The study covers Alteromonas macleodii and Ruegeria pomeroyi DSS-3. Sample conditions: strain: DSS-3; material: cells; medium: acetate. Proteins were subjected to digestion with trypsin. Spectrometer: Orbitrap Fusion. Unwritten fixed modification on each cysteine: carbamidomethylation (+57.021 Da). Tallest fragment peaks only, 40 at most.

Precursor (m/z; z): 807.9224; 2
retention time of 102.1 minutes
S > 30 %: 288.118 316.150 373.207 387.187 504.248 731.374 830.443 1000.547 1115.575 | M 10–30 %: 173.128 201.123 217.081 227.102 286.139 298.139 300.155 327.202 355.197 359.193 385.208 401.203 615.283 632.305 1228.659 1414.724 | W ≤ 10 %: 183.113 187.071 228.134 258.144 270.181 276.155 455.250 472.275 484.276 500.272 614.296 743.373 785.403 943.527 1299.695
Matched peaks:
- 276.155: y2
- 373.207: y3
- 504.248: y4
- 632.305: y5
- 731.374: y6
- 830.443: y7
- 943.527: y8
- 1000.547: y9
- 1115.575: y10
- 1228.659: y11
- 1299.695: y12
- 1414.724: y13
- 201.123: b2
- 316.150: b3
- 387.187: b4
- 500.272: b5
- 785.403: b8
- 258.144: y2-H2O
- 355.197: y3-H2O
- 614.296: y5-H2O
- 615.283: y5-NH3
- 183.113: b2-H2O
- 298.139: b3-H2O
- 173.128: a2
- 359.193: a4
- 472.275: a5
- 187.071: internal-DA
- 217.081: internal-TD
- 227.102: internal-PE
- 228.134: internal-VQ
- 270.181: internal-GLV
- 286.139: internal-LDG
- 288.118: internal-TDA
- 300.155: internal-DAL
- 327.202: internal-VVQ
- 385.208: internal-DGLV
- 401.203: internal-TDAL
Candidate: VTDALDGLVVQMPEK (confidence 0.99)
Calculated monoisotopic mass: 1613.8335 Da; Backbone bonds with an ion: 12 of 14; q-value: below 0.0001; Protein's organism: Ruegeria pomeroyi; Precursor neutral mass: 1613.830 Da; Order not fixed by the main ion series: V1-T2, E14-K15